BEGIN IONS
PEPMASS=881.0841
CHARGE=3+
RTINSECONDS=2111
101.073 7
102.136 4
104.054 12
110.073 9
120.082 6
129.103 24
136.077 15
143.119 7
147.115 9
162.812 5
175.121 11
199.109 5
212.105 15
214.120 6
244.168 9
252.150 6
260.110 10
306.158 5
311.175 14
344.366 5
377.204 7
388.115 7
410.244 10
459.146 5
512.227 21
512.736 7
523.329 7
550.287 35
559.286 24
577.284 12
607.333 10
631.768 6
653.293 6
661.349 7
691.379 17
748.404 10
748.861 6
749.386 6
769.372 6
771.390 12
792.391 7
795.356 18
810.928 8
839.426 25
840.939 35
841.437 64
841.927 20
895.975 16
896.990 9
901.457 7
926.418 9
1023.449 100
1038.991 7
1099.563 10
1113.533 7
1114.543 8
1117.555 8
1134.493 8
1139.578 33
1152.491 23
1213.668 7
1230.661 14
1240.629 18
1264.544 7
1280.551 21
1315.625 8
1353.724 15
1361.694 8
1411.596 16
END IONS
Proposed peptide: KAFTATAGPGNTLMQEPMSMAEAMR, probability 0.99
Modifications: none; Monoisotopic mass: 2640.2168 Da; Intensity explained: 45%; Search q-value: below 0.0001
Fragment matches:
101.07	immonium Q
104.05	immonium M
120.08	immonium F
175.12	y1
212.11	int(GPG)
260.11	int(MQ)
306.16	y2
377.20	y3
512.23	y9^2
550.29	b12-H2O^2
559.29	b12^2
577.28	y5
631.77	y11-H2O^2
691.38	b7
748.40	b8
795.36	y7
1023.45	y9
1099.56	b12-H2O
1117.56	b12
1134.49	y10-H2O
1152.49	y10
1230.66	b13
1280.55	y11
1361.69	b14
1411.60	y12

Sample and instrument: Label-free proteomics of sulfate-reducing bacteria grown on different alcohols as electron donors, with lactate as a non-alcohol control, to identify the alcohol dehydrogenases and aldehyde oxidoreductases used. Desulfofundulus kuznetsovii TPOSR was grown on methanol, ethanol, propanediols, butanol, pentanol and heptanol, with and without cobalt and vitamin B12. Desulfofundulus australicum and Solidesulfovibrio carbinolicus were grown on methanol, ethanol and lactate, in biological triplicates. Recorded for this sample: material: cells; genotype: wild type; treatment: electron donor: methanol; dose: 20 mM; medium: sulfate basal medium with cobalt and vitamin B12; time: mid-exponential phase. Proteins were subjected to digestion with trypsin. Which instrument and fragmentation? Orbitrap Exploris 480 and HCD.